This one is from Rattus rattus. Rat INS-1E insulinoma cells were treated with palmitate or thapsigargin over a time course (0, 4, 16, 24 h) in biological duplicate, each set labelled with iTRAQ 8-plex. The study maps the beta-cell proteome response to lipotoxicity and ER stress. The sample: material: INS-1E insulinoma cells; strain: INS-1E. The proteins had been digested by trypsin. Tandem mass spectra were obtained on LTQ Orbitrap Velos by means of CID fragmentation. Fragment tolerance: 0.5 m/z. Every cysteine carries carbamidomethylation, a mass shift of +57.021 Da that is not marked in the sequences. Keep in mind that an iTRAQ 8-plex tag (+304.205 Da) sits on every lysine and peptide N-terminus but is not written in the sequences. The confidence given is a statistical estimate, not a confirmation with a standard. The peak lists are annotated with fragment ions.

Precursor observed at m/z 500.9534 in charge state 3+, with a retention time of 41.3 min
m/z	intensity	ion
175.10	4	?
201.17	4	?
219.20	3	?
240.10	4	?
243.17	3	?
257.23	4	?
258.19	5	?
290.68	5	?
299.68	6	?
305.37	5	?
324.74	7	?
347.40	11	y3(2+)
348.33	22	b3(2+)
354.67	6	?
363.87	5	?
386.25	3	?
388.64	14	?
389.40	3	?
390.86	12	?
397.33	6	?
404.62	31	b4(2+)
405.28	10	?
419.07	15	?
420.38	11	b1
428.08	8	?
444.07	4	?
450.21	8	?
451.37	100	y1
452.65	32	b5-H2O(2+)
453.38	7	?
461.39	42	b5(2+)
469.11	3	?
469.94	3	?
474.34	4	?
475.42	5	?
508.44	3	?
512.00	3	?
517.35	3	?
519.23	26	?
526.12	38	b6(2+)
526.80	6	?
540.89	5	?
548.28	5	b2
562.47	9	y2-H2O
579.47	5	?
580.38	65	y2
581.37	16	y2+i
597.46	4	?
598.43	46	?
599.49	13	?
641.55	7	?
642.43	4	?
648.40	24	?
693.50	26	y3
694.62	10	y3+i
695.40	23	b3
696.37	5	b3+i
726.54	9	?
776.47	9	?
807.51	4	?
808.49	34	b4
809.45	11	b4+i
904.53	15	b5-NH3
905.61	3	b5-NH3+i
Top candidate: DQM[Oxidation]ILEK
Est. probability: 0.80
Competing matches: M[Oxidation]ELLDQK (confidence 0.15)
The fragments do not clearly separate these candidates.